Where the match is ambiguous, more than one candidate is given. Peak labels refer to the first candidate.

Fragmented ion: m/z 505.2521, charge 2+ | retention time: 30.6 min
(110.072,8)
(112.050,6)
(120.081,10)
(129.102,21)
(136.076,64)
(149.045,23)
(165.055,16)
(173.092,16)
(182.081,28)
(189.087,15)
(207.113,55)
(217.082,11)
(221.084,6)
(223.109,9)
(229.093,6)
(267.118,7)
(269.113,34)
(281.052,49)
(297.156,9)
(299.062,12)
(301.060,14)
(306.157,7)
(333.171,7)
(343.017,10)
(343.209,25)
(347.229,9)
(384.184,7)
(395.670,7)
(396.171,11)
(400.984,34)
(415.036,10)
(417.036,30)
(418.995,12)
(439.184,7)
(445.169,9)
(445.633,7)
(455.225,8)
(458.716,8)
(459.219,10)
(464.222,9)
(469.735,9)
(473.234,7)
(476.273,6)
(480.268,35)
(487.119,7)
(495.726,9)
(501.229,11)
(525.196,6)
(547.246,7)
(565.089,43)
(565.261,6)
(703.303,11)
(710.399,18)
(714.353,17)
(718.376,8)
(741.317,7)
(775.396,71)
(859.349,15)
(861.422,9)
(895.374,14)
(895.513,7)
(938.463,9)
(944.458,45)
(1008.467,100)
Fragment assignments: y7 at 775.396, imm(Y) at 136.076, a2 at 207.113, y8^2 at 469.735, y3 at 347.229, y8 at 938.463, y6 at 718.376, internal QESK at 473.234, y4 at 476.273
Best match: AYGNQESKL
Conf.: very high
Modifications: none; Molecular formula: C43H68N12O16; Theoretical neutral mass: 1008.4876 Da; Precursor mass error: +2.0 ppm; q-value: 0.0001; Neutral mass: 1008.490 Da; Order not fixed by the main ion series: N4-Q5, S7-L9

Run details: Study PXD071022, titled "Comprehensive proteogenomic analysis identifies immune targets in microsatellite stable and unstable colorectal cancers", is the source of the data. The sample material stems from Homo sapiens. Experimental condition: material: primary tumor tissue (sigmoid colon); clinical group: colon adenocarcinoma; extract: HLA class I peptides (W6/32 immunoprecipitation). The workflow contained no protease digestion step. Tandem mass spectra were obtained on Orbitrap Ascend.